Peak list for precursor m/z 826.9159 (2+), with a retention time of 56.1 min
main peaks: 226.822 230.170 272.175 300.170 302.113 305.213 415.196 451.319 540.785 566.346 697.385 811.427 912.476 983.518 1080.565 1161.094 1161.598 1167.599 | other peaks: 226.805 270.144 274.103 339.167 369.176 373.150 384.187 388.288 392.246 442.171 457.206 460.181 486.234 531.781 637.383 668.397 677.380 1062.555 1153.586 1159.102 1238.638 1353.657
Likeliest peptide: IWDASPATNMDK[TMTpro]
Assignment confidence: 99%
Calculated mass: 1651.8200 Da
Precursor mass error: -1.7 ppm
Share of listed intensity explained: 72%
Bond coverage: 10 of 11
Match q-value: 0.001
From protein: Citrate synthase (cit, Q6MK98)
Residues: 124-135
Stretches of unproven order: I1-W2
Matched peaks: 451.319 [y_1], 566.346 [y_2], 697.385 [y_3], 811.427 [y_4], 912.476 [y_5], 983.518 [y_6], 1080.565 [y_7], 540.785 [y_7++], 1167.599 [y_8], 1238.638 [y_9], 1353.657 [y_10], 300.170 [b_2], 415.196 [b_3], 486.234 [b_4], 1062.555 [y_7-H2O], 531.781 [y_7-H2O++], 272.175 [a_2], 270.144 [internal PAT], 274.103 [internal DAS], 302.113 [internal WD], 373.150 [internal WDA], 384.187 [internal PATN], 460.181 [internal WDAS], 305.213 [intact tag]

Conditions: The protease used was trypsin. Recorded on Orbitrap Fusion Lumos.